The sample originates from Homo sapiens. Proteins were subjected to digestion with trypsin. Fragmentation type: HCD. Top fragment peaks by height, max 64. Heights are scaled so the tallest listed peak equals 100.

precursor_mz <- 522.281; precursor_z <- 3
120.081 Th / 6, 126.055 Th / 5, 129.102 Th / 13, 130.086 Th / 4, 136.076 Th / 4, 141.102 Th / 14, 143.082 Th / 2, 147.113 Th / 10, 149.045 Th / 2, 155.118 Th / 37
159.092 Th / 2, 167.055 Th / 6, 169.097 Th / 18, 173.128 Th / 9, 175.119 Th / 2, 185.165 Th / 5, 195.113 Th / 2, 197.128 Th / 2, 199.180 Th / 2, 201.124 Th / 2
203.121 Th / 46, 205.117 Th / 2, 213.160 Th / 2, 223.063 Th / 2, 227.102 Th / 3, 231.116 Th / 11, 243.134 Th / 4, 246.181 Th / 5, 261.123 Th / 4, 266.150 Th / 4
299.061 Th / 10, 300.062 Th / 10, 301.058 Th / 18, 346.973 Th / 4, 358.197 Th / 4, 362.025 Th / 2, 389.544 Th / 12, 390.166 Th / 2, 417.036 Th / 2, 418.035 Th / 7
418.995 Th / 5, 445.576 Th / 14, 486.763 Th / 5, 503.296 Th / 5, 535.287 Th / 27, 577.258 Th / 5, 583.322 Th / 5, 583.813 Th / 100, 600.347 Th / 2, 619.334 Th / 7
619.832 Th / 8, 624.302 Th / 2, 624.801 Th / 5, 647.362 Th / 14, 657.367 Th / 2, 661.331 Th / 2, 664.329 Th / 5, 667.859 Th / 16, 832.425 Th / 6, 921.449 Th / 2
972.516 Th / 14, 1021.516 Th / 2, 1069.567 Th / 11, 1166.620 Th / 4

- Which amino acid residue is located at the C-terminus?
  It is lysine (K).

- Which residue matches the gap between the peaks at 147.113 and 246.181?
  Gap of 99.068 observed, consistent with residue mass 99.068 for valine (V).

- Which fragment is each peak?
  147.113 [y1 +K], 246.181 [y2 +V], 503.296 [y4 +AW], 972.516 [y8], 486.763 [y8 2+], 1069.567 [y9 +P], 535.287 [y9 2+], 1166.620 [y10 +P], 583.813 [y10 2+], 619.334 [y11 2+ +A], 667.859 [y12 2+ +P], 445.576 [y12 3+], 231.116 [b2 +VM], 129.102 [y1-H2O], 130.086 [y1-NH3], 203.121 [a2], 141.102 [int PA-CO], 169.097 [int PA], 195.113 [int PP], 266.150 [int PAP], 664.329 [int PPPKEN[+0.9840]], 159.092 [W immonium], 619.832 [y11 2+ M+1]

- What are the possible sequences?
    VMPAPPPKEN[+0.9840]AWVK	near certain, 99%